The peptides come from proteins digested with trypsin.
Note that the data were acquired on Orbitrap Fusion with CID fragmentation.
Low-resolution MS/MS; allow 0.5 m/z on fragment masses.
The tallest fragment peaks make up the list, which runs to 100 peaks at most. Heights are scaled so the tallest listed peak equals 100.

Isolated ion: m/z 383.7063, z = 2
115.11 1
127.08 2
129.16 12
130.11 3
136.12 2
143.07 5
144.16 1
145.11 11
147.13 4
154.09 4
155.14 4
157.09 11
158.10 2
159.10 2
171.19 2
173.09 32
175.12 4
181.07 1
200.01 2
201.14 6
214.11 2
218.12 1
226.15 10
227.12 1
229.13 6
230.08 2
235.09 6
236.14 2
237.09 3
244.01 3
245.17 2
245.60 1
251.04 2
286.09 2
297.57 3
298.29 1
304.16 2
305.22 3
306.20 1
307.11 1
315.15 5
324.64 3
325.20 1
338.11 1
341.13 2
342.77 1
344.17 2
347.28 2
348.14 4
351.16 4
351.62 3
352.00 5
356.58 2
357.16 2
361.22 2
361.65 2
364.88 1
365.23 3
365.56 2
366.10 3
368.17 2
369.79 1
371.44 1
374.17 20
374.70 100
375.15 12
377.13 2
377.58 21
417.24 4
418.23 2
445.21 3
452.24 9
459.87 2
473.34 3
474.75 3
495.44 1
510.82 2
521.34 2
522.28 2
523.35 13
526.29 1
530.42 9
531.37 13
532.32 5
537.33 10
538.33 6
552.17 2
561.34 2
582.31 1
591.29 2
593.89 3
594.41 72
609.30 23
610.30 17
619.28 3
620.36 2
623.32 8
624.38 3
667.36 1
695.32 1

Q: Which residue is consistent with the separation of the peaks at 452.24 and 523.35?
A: Difference 71.11, in line with alanine (A) (residue mass 71.04).

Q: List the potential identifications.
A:
1) ATAAASFK [0.99]

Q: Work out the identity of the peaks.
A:
m/z 129.16: y1-H2O
m/z 145.11: a2
m/z 147.13: y1
m/z 155.14: b2-H2O
m/z 173.09: b2
m/z 226.15: b3-H2O
m/z 315.15: b4
m/z 374.70: parent-H2O²⁺
m/z 445.21: a6
m/z 452.24: y4
m/z 473.34: b6
m/z 523.35: y5
m/z 594.41: y6